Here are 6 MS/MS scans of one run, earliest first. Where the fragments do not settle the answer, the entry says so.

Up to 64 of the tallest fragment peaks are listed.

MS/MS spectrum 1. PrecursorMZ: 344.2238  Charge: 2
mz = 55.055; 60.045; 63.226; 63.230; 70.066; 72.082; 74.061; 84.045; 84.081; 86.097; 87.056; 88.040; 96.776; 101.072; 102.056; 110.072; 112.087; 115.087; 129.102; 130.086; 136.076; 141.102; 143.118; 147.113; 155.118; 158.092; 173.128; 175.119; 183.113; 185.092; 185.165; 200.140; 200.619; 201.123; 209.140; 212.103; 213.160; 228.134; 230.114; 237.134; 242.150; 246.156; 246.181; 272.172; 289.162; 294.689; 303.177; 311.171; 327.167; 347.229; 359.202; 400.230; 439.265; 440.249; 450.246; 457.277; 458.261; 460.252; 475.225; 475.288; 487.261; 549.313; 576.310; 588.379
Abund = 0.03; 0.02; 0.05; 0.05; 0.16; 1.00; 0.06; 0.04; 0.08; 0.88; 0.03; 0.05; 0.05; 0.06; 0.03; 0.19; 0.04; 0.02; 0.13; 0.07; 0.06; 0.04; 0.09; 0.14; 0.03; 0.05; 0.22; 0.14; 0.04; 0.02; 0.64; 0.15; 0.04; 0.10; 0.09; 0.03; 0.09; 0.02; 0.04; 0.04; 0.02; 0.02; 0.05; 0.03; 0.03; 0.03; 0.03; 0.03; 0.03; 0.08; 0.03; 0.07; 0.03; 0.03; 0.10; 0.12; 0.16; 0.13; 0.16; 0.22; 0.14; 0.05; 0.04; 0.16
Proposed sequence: unknown

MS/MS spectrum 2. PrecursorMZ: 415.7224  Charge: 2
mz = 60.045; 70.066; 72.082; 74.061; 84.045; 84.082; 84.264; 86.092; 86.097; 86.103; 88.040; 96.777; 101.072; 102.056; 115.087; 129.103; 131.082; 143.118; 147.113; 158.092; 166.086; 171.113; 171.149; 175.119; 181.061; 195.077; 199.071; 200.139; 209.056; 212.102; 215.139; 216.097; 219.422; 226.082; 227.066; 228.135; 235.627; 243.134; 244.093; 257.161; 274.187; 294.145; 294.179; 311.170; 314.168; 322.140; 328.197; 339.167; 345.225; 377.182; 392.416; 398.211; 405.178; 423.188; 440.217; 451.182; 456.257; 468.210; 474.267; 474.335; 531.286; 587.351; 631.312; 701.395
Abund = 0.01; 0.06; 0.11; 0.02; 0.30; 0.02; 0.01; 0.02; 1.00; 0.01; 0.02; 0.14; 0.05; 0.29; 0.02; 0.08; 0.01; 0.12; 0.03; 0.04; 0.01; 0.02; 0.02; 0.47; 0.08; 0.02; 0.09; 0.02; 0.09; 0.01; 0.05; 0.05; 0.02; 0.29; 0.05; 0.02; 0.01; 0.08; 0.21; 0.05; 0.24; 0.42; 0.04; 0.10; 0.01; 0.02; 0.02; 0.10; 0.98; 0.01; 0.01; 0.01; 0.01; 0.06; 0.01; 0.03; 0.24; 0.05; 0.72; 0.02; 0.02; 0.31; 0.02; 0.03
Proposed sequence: ENLEAVR (0.95)
Formula: C34H59N11O13
Calculated monoisotopic mass: 829.4294 Da
Labelled peaks:
- Imm-V, 72.082
- Imm-E-H2O, 84.045
- Imm-L/I, 86.097
- a_1, 102.056
- int. AV-CO, 143.118
- y_1-NH3, 158.092
- int. AV, 171.113
- y_1, 175.119
- int. NL-CO, 200.139
- int. LE-CO, 215.139
- a_2, 216.097
- b_2-H2O, 226.082
- b_2-NH3, 227.066
- int. NL, 228.135
- int. LE, 243.134
- b_2, 244.093
- y_2-NH3, 257.161
- y_2, 274.187
- y_5 2+, 294.179
- y_3-NH3, 328.197
- b_3-H2O, 339.167
- y_3, 345.225
- y_4-H2O, 456.257
- b_4-H2O, 468.210
- y_4, 474.267
- y_5, 587.351
- y_6, 701.395

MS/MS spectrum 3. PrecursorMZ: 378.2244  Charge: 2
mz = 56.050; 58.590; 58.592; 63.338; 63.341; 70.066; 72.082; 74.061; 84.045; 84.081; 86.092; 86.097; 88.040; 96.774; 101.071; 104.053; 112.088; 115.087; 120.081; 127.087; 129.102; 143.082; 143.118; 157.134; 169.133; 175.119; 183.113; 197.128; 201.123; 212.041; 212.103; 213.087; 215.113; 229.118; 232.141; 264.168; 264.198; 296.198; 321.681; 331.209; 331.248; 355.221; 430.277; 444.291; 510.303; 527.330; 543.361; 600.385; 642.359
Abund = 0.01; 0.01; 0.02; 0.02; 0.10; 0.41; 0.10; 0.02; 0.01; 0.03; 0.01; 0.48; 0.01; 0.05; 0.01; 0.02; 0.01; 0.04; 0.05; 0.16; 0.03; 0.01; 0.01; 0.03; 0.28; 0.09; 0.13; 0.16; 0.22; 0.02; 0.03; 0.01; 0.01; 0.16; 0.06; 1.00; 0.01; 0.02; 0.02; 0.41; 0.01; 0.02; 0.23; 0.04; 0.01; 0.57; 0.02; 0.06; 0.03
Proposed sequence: LDPVVGR (0.95)
Formula: C33H58N10O10
Calculated monoisotopic mass: 754.4337 Da
Labelled peaks:
- Imm-P, 70.066
- Imm-V, 72.082
- Imm-L/I, 86.097
- Imm-D, 88.040
- Imm-R-NH3, 112.088
- int. PV-CO, 169.133
- y_1, 175.119
- int. PV, 197.128
- a_2, 201.123
- int. DP, 213.087
- y_2-NH3, 215.113
- b_2, 229.118
- y_2, 232.141
- y_5 2+, 264.168
- int. PVV, 296.198
- y_6 2+, 321.681
- y_3, 331.209
- y_4, 430.277
- y_5-NH3, 510.303
- y_5, 527.330
- y_6, 642.359

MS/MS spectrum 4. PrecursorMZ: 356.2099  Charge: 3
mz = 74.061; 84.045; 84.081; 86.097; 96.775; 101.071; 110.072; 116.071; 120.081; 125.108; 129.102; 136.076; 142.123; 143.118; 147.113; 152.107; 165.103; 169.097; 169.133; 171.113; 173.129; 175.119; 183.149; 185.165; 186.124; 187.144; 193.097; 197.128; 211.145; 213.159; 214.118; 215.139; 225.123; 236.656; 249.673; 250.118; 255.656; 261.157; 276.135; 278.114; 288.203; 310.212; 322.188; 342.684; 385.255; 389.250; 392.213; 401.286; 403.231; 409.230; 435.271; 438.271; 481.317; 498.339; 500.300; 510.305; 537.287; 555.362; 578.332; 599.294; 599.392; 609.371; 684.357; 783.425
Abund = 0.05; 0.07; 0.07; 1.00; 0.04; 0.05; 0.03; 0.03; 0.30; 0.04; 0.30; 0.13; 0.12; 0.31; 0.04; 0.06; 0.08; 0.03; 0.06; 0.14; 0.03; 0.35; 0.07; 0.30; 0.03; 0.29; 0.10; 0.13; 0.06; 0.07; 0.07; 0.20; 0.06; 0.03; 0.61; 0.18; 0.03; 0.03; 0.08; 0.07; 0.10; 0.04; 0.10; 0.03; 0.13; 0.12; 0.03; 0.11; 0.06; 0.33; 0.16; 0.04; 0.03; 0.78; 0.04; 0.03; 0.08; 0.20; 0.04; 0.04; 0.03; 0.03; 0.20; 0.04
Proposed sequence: LVAVFQPHR (0.85)
Formula: C50H79N15O11
Calculated monoisotopic mass: 1065.6083 Da
Labelled peaks:
- Imm-Q-NH3, 84.045
- Imm-L/I, 86.097
- Imm-Q, 101.071
- Imm-H, 110.072
- Imm-F, 120.081
- y_1, 175.119
- a_2, 185.165
- b_2, 213.159
- y_5 2+, 342.684
- y_6 2+, 392.213
- y_3, 409.230
- y_4, 537.287
- y_5, 684.357
- y_6, 783.425

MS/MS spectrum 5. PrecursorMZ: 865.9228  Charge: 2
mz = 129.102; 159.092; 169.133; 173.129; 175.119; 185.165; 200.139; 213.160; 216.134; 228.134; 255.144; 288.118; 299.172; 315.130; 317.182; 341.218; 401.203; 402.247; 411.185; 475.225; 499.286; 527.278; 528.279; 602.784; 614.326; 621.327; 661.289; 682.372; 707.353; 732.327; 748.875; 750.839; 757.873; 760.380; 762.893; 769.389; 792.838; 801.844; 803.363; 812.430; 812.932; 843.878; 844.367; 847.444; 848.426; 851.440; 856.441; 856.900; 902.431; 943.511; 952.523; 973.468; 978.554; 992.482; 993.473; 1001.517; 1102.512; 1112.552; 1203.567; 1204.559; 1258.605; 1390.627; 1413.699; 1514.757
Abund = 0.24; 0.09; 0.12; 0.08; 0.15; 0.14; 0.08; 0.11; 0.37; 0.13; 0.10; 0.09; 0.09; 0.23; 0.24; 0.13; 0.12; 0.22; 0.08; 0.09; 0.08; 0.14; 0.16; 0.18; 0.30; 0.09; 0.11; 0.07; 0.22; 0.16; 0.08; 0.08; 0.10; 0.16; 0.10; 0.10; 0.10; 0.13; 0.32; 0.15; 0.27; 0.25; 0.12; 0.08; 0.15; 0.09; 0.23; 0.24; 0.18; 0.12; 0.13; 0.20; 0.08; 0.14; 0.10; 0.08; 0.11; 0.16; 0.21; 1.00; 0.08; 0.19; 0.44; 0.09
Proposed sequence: no reliable match

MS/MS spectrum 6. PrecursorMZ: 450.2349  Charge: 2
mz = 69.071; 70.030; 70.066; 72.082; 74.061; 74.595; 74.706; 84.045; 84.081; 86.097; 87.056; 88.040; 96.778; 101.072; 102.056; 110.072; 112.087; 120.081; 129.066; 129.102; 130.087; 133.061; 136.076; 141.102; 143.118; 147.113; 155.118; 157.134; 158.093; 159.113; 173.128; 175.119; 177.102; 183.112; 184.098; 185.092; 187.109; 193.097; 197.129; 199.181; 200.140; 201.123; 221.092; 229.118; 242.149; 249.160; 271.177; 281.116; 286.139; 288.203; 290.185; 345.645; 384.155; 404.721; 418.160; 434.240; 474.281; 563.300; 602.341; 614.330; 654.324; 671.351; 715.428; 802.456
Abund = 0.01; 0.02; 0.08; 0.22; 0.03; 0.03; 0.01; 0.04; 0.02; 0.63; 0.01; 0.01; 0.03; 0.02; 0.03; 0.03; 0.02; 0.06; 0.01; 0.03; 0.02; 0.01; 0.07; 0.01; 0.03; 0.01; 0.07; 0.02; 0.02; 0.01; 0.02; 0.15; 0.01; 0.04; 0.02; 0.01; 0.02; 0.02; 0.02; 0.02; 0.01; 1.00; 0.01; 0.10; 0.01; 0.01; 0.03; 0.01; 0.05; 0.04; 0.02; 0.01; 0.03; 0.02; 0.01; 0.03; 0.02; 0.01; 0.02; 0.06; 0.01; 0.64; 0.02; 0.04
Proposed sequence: not identified

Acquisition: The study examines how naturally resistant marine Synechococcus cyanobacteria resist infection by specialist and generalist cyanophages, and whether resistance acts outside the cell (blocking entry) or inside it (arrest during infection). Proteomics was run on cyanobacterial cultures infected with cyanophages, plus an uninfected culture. Experimental condition: organism: Synechococcus; treatment: cyanophage infection. The proteins were cleaved with trypsin. Setup: Q Exactive, HCD.